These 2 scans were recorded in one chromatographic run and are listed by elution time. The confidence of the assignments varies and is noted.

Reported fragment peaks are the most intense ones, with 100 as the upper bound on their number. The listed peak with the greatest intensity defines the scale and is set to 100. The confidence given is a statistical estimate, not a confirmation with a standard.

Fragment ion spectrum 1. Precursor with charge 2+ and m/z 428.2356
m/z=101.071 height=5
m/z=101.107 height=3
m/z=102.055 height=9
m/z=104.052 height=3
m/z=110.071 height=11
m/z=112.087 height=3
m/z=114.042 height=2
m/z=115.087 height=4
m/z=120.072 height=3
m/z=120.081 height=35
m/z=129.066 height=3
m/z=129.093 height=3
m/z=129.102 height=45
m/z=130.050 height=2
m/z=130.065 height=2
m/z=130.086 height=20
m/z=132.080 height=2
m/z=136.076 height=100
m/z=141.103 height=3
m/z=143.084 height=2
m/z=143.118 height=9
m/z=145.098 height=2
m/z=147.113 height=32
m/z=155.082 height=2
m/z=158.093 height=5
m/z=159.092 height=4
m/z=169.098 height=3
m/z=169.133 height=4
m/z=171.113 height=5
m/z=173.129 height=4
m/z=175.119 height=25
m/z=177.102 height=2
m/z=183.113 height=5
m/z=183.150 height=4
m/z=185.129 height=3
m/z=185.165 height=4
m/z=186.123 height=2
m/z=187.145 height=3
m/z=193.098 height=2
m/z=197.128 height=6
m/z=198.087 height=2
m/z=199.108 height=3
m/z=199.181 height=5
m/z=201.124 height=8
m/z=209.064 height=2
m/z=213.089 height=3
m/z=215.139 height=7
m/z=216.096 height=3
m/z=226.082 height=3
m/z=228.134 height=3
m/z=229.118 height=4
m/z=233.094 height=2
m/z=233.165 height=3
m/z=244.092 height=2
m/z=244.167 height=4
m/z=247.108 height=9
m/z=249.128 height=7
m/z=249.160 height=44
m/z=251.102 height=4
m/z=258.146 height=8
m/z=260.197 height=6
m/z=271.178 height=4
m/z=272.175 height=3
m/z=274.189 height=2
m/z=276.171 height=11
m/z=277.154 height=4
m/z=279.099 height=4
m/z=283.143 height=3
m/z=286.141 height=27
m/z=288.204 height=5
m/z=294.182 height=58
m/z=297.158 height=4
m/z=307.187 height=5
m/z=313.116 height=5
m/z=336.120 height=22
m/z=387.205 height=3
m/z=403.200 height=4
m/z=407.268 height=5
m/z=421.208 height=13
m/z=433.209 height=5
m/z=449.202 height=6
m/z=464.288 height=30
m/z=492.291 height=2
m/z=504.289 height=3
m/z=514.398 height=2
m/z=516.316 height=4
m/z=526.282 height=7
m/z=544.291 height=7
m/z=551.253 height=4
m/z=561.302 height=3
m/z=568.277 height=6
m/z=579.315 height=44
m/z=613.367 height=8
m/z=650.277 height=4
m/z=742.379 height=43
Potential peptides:
* LYDGLFK | 0.95
Cleavages seen: 6 of 6 | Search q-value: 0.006
What each peak is: 101.11 = immonium K | 120.08 = immonium F | 129.10 = y1-H2O | 130.09 = y1-NH3 | 136.08 = immonium Y | 143.12 = int GL-CO | 147.11 = y1 | 171.11 = int GL | 249.16 = a2 | 251.10 = int YD-CO | 276.17 = y2-H2O | 277.15 = b2 | 279.10 = int YD | 286.14 = int DGL | 294.18 = y2 | 336.12 = int YDG | 407.27 = y3 | 421.21 = a4 | 433.21 = int DGLF | 449.20 = b4 | 464.29 = y4 | 561.30 = y5-H2O | 579.32 = y5 | 742.38 = y6

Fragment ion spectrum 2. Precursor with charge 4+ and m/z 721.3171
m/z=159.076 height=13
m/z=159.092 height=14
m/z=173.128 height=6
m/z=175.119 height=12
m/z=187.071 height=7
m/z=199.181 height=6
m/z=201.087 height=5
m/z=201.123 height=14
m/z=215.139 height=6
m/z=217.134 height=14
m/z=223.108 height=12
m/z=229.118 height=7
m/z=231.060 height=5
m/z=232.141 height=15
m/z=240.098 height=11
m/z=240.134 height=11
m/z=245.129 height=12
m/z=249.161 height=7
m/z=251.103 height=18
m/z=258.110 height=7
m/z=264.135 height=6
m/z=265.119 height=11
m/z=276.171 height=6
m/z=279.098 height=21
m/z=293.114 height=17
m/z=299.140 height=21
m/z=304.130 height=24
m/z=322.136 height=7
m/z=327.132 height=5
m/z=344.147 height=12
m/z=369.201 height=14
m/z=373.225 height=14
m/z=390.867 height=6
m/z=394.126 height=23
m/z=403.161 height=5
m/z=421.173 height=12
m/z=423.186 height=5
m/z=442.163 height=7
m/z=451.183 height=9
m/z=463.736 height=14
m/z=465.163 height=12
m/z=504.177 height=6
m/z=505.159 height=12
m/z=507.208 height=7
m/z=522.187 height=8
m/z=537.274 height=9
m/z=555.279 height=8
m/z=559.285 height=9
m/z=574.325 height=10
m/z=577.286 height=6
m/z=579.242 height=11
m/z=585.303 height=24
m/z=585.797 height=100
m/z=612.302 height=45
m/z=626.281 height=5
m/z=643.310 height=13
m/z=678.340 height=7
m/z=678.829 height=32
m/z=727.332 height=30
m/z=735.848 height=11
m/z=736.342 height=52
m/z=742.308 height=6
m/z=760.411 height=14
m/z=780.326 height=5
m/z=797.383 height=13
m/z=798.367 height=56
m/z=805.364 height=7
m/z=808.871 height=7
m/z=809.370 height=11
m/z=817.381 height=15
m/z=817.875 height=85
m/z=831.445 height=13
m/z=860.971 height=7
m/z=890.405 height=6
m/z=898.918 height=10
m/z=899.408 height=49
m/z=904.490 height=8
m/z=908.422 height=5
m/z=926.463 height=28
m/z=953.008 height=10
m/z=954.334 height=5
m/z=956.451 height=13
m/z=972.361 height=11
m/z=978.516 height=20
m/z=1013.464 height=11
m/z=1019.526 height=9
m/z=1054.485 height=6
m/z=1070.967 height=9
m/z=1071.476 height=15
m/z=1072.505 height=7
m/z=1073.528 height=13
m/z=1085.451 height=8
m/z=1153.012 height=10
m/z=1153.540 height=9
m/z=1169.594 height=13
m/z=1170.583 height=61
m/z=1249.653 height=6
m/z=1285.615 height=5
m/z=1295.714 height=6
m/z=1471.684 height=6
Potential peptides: not identified

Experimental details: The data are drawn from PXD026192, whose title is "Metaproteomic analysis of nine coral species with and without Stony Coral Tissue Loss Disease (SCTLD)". Sample details: organism: Pseudodiploria clivosa; material: coral nubbin (tissue with skeleton). Peptides were generated by digestion with trypsin. MS/MS acquired on Orbitrap Fusion Lumos.